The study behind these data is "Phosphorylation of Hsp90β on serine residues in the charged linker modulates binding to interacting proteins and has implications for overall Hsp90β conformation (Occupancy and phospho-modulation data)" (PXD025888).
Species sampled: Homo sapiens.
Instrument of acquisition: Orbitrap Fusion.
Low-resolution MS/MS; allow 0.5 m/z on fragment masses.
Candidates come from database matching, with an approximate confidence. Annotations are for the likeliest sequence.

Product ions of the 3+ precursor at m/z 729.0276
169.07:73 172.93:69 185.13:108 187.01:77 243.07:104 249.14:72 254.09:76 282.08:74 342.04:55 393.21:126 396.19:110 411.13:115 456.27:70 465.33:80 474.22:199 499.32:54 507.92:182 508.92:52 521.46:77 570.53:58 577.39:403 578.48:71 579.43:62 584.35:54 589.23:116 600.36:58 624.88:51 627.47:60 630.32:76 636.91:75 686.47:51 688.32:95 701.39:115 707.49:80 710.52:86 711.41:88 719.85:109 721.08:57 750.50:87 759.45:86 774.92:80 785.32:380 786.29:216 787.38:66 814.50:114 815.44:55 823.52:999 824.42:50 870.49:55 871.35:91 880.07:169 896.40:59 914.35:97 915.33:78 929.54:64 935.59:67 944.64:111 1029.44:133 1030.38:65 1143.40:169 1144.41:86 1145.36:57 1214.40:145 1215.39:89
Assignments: 172.93 (b2) | 185.13 (y1) | 393.21 (y7++) | 396.19 (b4) | 474.22 (y4) | 589.23 (y5) | 686.47 (b7) | 688.32 (y6) | 750.50 (y13++) | 785.32 (y7) | 786.29 (y7 isotope) | 815.44 (b8) | 896.40 (y8-H2O) | 914.35 (y8) | 929.54 (b9) | 1029.44 (y9) | 1030.38 (y9 isotope) | 1143.40 (y10) | 1144.41 (y10 isotope)
Best hit: TAGR[Label:13C(6)15N(4)]PGK[Label:13C(6)15N(2)]ENINDEPVDMSAR[Label:13C(6)15N(4)] (0.99)
Mods: a heavy SILAC label on R4, a heavy SILAC label on K7 and a heavy SILAC label on R20 | Chemical formula: C69[13C]18H145N19[15N]10O33S | Mass error: +1.0 ppm | Matched intensity: 32% | Source protein: Transcriptional repressor p66-beta (GATAD2B, Q8WXI9) | Position in protein: 91-110 | Measured neutral mass: 2184.061 Da | Stretches of unproven order: T1-A2, G3-R4, P5-K7, M17-A19